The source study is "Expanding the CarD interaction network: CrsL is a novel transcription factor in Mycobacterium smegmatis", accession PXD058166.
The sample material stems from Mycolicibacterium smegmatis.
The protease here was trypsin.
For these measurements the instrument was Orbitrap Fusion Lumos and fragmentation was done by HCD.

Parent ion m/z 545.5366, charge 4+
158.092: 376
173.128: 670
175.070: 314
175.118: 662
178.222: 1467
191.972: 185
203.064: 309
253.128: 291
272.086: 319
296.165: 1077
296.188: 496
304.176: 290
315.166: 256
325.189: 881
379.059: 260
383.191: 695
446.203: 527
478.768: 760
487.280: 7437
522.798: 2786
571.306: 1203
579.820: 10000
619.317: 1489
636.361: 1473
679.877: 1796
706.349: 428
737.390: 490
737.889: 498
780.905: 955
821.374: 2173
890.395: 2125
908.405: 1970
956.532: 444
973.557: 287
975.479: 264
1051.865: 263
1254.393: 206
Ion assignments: 175.118 is y1 +R | 296.188 is y4 2+ +LFR | 973.557 is y8 | 487.280 is y8 2+ | 325.189 is y8 3+ | 522.798 is y9 2+ +A | 579.820 is y10 2+ +N | 636.361 is y11 2+ +L | 679.877 is y12 2+ +S | 737.390 is y13 2+ +D | 780.905 is y14 2+ +S | 304.176 is b2 +FR | 619.317 is b5 +DSI | 706.349 is b6 +S | 821.374 is b7 +D | 908.405 is b8 +S | 158.092 is y1-NH3 | 956.532 is y8-NH3 | 478.768 is y8-NH3 2+ | 571.306 is y10-NH3 2+ | 890.395 is b8-H2O | 175.070 is int(DS-CO) | 203.064 is int(DS) | 315.166 is int(SLN) | 383.191 is int(PGID) | 737.889 is y13 2+ iso1
Suggested sequence: FRDSISDSLNAPGIDLFRR
Certainty: 0.99
PTMs: none | Theoretical neutral mass: 2178.1182 Da | Intensity explained: 88% | Backbone bonds with an ion: 10 of 18 | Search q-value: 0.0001 | From protein: ATP-dependent RNA helicase DeaD (deaD, A0R2A4) | Location: 402-420 | Organism: Mycolicibacterium smegmatis | Residues the ladder does not order: F1-R2, D3-I5, P12-D15, L16-R18